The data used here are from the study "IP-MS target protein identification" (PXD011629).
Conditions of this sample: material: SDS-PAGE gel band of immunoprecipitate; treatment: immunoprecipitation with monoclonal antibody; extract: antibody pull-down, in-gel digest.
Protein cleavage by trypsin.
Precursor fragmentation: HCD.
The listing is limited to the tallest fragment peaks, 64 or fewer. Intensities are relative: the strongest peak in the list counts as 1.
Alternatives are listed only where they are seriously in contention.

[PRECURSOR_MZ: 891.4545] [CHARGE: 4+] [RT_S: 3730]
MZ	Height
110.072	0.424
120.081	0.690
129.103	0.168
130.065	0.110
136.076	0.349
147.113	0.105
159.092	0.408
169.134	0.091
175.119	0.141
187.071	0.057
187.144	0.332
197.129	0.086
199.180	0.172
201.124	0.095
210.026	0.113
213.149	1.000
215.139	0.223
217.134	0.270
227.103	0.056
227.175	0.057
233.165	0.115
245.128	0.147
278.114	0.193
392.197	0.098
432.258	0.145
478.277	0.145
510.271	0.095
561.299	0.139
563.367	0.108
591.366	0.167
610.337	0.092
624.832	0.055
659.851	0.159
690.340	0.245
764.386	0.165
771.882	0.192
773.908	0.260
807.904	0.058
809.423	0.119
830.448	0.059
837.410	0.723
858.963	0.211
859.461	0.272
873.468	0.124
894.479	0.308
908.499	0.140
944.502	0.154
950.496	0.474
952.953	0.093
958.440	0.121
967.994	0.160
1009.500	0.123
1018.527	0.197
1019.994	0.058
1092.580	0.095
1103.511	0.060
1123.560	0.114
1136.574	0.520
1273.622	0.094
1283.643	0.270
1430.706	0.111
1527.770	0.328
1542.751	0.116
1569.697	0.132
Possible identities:
* LLNHIM(+15.99)AVTTHALDLGAM(+15.99)TPFFWLFEEREK, 0.99
Molecular formula: C164H248N40O45S2; Theoretical neutral mass: 3561.7789 Da; Precursor error: +2.8 ppm; Cleavages seen: 20 of 29; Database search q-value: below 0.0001; Species: Homo sapiens
Fragment ions: immonium H = 110.072 | immonium F = 120.081 | y1-H2O+ = 129.103 | y1+ = 147.113 | immonium W = 159.092 | a2+ = 199.180 | int VT = 201.124 | int PF-CO = 217.134 | b2+ = 227.175 | int PF = 245.128 | int PFF = 392.197 | y3+ = 432.258 | b4+ = 478.277 | y4+ = 561.299 | a5+ = 563.367 | b5+ = 591.366 | b12++ = 659.851 | y5+ = 690.340 | y11++ = 764.386 | b14++ = 773.908 | b15++ = 830.448 | y6+ = 837.410 | b16++ = 858.963 | b16++ iso1 = 859.461 | b17++ = 894.479 | b8+ = 908.499 | y7+ = 950.496 | b18++ = 967.994 | b19++ = 1018.527 | b10-H2O+ = 1092.580 | y8+ = 1136.574 | y9+ = 1283.643 | y10+ = 1430.706 | y11+ = 1527.770